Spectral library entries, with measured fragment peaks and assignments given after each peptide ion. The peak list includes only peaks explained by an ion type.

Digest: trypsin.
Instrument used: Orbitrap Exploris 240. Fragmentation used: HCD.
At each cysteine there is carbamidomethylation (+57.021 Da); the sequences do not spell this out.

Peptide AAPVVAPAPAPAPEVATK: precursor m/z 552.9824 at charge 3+
> 201.124 16 y4-NH3++
> 240.134 18 b3+
> 266.149 9 internal PAP
> 268.166 11 internal APV
> 296.197 26 internal PVV
> 319.198 11 y3+
> 322.684 18 y6++
> 326.172 16 internal PEV
> 337.187 15 internal APAP
> 367.235 39 internal APVV
> 395.195 9 internal PAPE
> 397.209 17 internal APEV
> 406.729 38 y8++
> 418.269 12 y4+
> 438.272 12 b5+
> 464.286 12 internal PVVAP
> 494.263 10 internal PAPEV
> 509.312 17 b6+
> 535.326 92 internal PVVAPA
> 565.302 12 internal PAPEVA
> 644.363 96 y6+
> 677.398 13 b8+
> 715.400 22 y7+
> 812.453 100 y8+
> 883.491 15 y9+
> 980.541 17 y10+
Estimated confidence: 0.99

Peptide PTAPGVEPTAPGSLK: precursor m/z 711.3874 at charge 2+
> 171.113 26 a2+
> 181.097 91 b2-H2O+
> 199.108 33 b2+
> 226.119 10 internal APG
> 252.134 72 b3-H2O+
> 254.150 21 internal PGV
> 270.145 37 b3+
> 325.187 8 internal APGV
> 355.197 11 internal PGSL
> 383.193 39 internal PGVE
> 424.218 7 b5+
> 501.303 63 y5+
> 572.342 17 y6+
> 576.818 52 y12++
> 612.339 13 y13++
> 634.320 6 b7-H2O+
> 652.331 21 b7+
> 770.442 100 y8+
> 881.479 14 y9-H2O+
> 899.482 37 y9+
> 1055.578 22 y11+
> 1152.630 91 y12+
> 1223.669 11 y13+
Estimated confidence: 0.98